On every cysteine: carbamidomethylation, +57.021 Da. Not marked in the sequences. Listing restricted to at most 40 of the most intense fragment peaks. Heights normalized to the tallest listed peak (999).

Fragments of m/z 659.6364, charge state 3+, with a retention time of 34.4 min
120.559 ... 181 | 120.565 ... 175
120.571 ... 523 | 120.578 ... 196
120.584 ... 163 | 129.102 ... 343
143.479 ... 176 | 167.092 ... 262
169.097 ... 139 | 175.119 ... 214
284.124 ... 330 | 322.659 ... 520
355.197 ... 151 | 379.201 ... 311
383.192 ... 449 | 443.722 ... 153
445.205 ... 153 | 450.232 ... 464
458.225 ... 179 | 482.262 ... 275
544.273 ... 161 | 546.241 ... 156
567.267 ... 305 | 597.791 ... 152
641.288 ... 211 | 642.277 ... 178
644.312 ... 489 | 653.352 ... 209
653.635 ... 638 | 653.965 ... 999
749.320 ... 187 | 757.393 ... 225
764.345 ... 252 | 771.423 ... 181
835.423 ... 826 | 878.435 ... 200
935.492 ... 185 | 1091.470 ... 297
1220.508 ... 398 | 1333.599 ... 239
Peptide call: unassigned

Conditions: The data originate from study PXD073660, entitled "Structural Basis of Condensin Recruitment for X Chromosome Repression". Source organism: Caenorhabditis elegans. Recorded for this sample: treatment: BS3 cross-linking; dose: 0.5 mM BS3; extract: in-gel trypsin digest of cross-linked bands. Digested with trypsin. Acquisition instrument: Orbitrap Ascend.